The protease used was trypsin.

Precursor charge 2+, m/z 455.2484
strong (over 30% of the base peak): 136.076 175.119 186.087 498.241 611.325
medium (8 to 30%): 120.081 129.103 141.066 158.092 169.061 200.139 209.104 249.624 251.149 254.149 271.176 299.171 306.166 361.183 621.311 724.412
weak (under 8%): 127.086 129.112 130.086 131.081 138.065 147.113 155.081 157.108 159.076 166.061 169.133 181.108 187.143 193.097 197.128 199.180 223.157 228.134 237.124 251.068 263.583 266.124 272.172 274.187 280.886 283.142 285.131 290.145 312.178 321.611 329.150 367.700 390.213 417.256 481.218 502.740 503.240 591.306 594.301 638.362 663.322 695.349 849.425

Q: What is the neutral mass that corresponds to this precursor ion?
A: With 1.00728 as the proton mass, (m/z − 1.00728) × 2 = 908.482 Da.

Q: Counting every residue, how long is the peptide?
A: Its length is 8 residues.

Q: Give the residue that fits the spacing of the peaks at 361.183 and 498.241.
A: Observed 137.058, residue mass 137.059, matched to histidine (H).

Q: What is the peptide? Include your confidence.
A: ANIIHADR (prob. 0.99)

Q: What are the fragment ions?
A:
175.119	y(1)
290.145	y(2)
361.183	y(3)
498.241	y(4)
249.624	y(4) 2+
611.325	y(5)
306.166	y(5) 2+
724.412	y(6)
186.087	b(2)
299.171	b(3)
157.108	y(1)-H2O
481.218	y(4)-NH3
594.301	y(5)-NH3
169.061	b(2)-NH3
158.092	a(2)
271.176	a(3)
181.108	internal-HA-CO
200.139	internal-NI-CO
209.104	internal-HA
223.157	internal-IH-CO
228.134	internal-NI
251.149	internal-IH
129.112	imm R

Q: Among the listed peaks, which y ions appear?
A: y1, y2, y3, y4, y5 and y6.